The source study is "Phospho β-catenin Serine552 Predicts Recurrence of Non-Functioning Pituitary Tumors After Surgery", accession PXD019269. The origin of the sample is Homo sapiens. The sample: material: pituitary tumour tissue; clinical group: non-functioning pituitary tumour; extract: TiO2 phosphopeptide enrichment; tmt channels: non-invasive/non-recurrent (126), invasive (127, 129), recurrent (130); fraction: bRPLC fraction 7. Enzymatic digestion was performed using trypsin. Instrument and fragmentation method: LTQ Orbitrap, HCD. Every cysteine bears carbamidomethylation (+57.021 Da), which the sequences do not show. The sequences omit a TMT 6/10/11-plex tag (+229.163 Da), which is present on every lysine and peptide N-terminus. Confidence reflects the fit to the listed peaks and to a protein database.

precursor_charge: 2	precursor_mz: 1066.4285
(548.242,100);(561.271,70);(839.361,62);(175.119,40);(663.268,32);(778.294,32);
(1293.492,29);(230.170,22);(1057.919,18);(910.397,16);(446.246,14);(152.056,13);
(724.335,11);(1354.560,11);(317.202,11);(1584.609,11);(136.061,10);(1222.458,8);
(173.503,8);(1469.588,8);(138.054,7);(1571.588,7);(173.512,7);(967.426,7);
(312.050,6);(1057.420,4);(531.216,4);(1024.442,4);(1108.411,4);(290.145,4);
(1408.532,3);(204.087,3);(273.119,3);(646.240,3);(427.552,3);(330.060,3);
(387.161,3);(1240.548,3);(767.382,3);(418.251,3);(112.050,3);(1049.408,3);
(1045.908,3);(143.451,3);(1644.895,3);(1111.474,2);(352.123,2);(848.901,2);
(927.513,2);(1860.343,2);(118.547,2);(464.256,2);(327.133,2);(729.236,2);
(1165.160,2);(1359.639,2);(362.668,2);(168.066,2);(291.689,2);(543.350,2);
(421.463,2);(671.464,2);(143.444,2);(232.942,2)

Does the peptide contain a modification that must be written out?
None.

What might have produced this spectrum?
1. SEDYDAGGSQDDDGSNDR	0.99

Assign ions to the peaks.
175.119 = y1+, 230.170 = whole tag, 273.119 = y2-NH3+, 290.145 = y2+, 317.202 = b1+, 387.161 = y3-NH3+, 418.251 = a2+, 446.246 = b2+, 531.216 = y5-NH3+, 548.242 = y5+, 561.271 = b3+, 646.240 = y6-NH3+, 663.268 = y6+, 724.335 = b4+, 778.294 = y7+, 839.361 = b5+, 910.397 = b6+, 967.426 = b7+, 1024.442 = b8+, 1057.420 = p-H2O++, 1057.919 = p-NH3++, 1108.411 = y10+, 1111.474 = b9+, 1222.458 = y12+, 1293.492 = y13+, 1354.560 = b11+, 1408.532 = y14+, 1469.588 = b12+, 1571.588 = y15+, 1584.609 = b13+

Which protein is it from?
BTB/POZ domain-containing protein 8 (BTBD8, Q5XKL5), residues 1266 to 1283.

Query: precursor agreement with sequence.
The computed m/z is 1066.4279; the error is therefore +0.5 ppm.